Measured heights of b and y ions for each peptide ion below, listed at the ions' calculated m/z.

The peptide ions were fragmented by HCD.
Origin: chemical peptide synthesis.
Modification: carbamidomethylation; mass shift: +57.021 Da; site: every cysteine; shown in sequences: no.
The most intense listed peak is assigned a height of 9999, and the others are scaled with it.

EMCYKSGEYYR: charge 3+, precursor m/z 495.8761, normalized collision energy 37
175.119  2396 [y(1)]
251.126  96 [y(3)(2+)]
261.090  102 [b(2)]
338.182  2254 [y(2)]
451.722  1150 [y(7)(2+)]
501.246  3801 [y(3)]
533.254  309 [y(8)(2+)]
613.269  1179 [y(9)(2+)]
630.288  864 [y(4)]
687.310  3222 [y(5)]
774.342  9999 [y(6)]
902.437  2834 [y(7)]
1065.500  556 [y(8)]

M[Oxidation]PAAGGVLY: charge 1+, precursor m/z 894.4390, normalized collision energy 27
182.081  455 [y(1)]
245.095  3095 [b(2)]
295.165  996 [y(2)]
316.133  2822 [b(3)]
387.170  5244 [b(4)]
444.191  1618 [b(5)]
501.213  2954 [b(6)]
508.277  1542 [y(5)]
579.314  1357 [y(6)]
600.281  9999 [b(7)]
650.351  727 [y(7)]
713.365  5585 [b(8)]
747.404  1207 [y(8)]

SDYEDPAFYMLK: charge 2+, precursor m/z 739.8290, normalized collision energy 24
147.113  623 [y(1)]
203.066  1391 [b(2)]
260.197  747 [y(2)]
366.130  2336 [b(3)]
391.237  993 [y(3)]
435.233  140 [y(7)(2+)]
492.747  297 [y(8)(2+)]
495.172  1577 [b(4)]
554.301  1316 [y(4)]
610.199  1532 [b(5)]
638.800  2153 [y(10)(2+)]
701.369  980 [y(5)]
707.252  138 [b(6)]
772.406  525 [y(6)]
778.289  406 [b(7)]
869.459  9999 [y(7)]
925.357  560 [b(8)]
984.486  6796 [y(8)]
1088.421  276 [b(9)]
1113.529  4526 [y(9)]
1219.461  256 [b(10)]
1276.592  1482 [y(10)]
1332.545  137 [b(11)]

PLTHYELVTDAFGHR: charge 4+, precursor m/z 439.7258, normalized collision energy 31
156.593  671 [y(2)(2+)]
175.119  1763 [y(1)]
185.103  678 [y(3)(2+)]
211.144  309 [b(2)]
225.129  366 [b(4)(2+)]
258.638  2019 [y(4)(2+)]
294.156  1011 [y(5)(2+)]
306.661  263 [b(5)(2+)]
312.178  1164 [y(2)]
351.670  355 [y(6)(2+)]
369.199  9999 [y(3)]
371.182  2756 [b(6)(2+)]
402.193  920 [y(7)(2+)]
427.724  3894 [b(7)(2+)]
449.251  1296 [b(4)]
451.728  499 [y(8)(2+)]
477.258  1121 [b(8)(2+)]
482.237  124 [y(12)(3+)]
508.270  388 [y(9)(2+)]
515.920  118 [y(13)(3+)]
516.268  4848 [y(4)]
527.782  640 [b(9)(2+)]
553.614  208 [y(14)(3+)]
585.295  1200 [b(10)(2+)]
587.305  2081 [y(5)]
612.314  431 [b(5)]
620.814  88 [b(11)(2+)]
654.323  94 [y(11)(2+)]
702.332  1504 [y(6)]
741.357  1628 [b(6)]
803.379  1972 [y(7)]
854.441  3186 [b(7)]
902.448  366 [y(8)]
953.509  736 [b(8)]
1015.532  98 [y(9)]
1169.584  395 [b(10)]

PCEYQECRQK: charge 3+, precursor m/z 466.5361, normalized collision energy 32
147.113  2041 [y(1)]
258.091  3371 [b(2)]
296.155  1498 [y(4)(2+)]
387.133  3630 [b(3)]
424.706  657 [y(6)(2+)]
431.272  1149 [y(3)]
506.237  2766 [y(7)(2+)]
550.197  2573 [b(4)]
570.759  2759 [y(8)(2+)]
591.303  6191 [y(4)]
650.774  9999 [y(9)(2+)]
678.255  896 [b(5)]
720.346  3806 [y(5)]
848.404  2566 [y(6)]
1011.468  2966 [y(7)]

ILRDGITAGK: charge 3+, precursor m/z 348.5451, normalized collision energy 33
138.089  42 [y(3)(2+)]
147.113  4121 [y(1)]
188.613  314 [y(4)(2+)]
204.134  9999 [y(2)]
227.175  251 [b(2)]
275.171  4514 [y(3)]
278.166  50 [b(5)(2+)]
376.219  3589 [y(4)]
383.277  428 [b(3)]
409.230  829 [y(8)(2+)]
465.772  3318 [y(9)(2+)]
489.303  71 [y(5)]
498.303  857 [b(4)]
546.325  189 [y(6)]
555.325  5502 [b(5)]
661.352  287 [y(7)]
668.409  622 [b(6)]
769.457  55 [b(7)]
817.453  38 [y(8)]

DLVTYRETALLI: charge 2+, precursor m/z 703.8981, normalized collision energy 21
132.102  826 [y(1)]
229.118  1644 [b(2)]
245.186  7831 [y(2)]
328.187  1410 [b(3)]
358.270  828 [y(3)]
429.234  455 [b(4)]
429.307  437 [y(4)]
489.748  157 [b(8)(2+)]
525.267  2248 [b(9)(2+)]
530.355  115 [y(5)]
540.308  73 [y(9)(2+)]
581.809  9999 [b(10)(2+)]
589.843  401 [y(10)(2+)]
592.298  49 [b(5)]
638.351  7699 [b(11)(2+)]
659.397  83 [y(6)]
748.399  206 [b(6)]
815.499  318 [y(7)]
877.441  213 [b(7)]
978.489  838 [b(8)]
1049.526  2741 [b(9)]
1079.609  1417 [y(9)]
1162.610  8319 [b(10)]
1178.678  265 [y(10)]
1275.694  839 [b(11)]